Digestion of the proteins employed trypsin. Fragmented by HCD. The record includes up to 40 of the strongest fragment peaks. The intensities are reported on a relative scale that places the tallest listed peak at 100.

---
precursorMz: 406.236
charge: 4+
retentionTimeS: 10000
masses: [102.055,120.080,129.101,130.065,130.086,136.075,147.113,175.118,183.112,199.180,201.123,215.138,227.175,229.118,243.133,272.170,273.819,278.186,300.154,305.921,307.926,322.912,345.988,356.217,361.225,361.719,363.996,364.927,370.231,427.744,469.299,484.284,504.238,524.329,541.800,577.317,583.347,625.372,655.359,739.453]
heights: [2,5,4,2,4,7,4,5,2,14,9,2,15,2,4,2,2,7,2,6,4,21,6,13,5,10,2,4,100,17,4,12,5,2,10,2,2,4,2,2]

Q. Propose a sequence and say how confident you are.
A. LLELADIDPTLRPR (prob. 99%)

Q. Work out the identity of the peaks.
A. y1 175.118 | y2 272.170 | y6 739.453 | y6^2 370.231 | y7^2 427.744 | y8^2 484.284 | y9^2 541.800 | y10^2 577.317 | b2 227.175 | b3 356.217 | b4 469.299 | b6 655.359 | y4-NH3 524.329 | y5-NH3 625.372 | y6-H2O^2 361.225 | y6-NH3^2 361.719 | a2 199.180 | internal DI-CO 201.123 | internal TL 215.138 | internal DI 229.118 | internal LE 243.133 | internal LAD 300.154 | immonium E 102.055

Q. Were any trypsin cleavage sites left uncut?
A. Missed sites: 0.